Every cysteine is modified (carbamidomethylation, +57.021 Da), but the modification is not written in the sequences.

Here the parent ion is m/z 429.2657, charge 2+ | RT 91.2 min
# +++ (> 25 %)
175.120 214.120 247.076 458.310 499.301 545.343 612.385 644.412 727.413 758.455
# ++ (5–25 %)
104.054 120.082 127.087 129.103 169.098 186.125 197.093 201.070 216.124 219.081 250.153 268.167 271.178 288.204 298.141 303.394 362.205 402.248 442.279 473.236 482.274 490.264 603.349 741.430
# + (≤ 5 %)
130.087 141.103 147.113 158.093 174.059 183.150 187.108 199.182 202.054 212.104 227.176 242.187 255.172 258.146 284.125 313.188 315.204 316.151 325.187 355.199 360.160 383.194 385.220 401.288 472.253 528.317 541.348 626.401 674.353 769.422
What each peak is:
175.120: y1
288.204: y2
401.288: y3
458.310: y4
545.343: y5
644.412: y6
758.455: y7
214.120: b2
313.188: b3
158.093: y1-NH3
271.178: y2-NH3
528.317: y5-NH3
626.401: y6-H2O
741.430: y7-NH3
197.093: b2-NH3
383.194: b4-NH3
186.125: a2
169.098: internal VS-H2O
187.108: internal VS
199.182: internal LL-CO
227.176: internal LL
258.146: internal SGL
ID: VNVSGLLR (very high)
Modifications: none
Calculated mass: 856.5131 Da
Matched intensity: 56%
Bonds covered: 7 of 7
Species: Drosophila melanogaster
Measured neutral mass: 856.517 Da
Looks chimeric with: MDLPNLR/2 at m/z 429.73, with b2 247.076, b3 360.160, y3 402.248, y4 499.301, y5 612.385, y6 727.413

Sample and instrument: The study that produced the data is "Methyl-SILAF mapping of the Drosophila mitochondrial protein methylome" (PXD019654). The sample was obtained from Drosophila melanogaster. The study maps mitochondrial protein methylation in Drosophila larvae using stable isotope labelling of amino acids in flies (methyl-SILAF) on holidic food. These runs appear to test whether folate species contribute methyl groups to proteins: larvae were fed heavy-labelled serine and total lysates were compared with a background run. The digestion used trypsin. The technique used to fragment the peptides was HCD.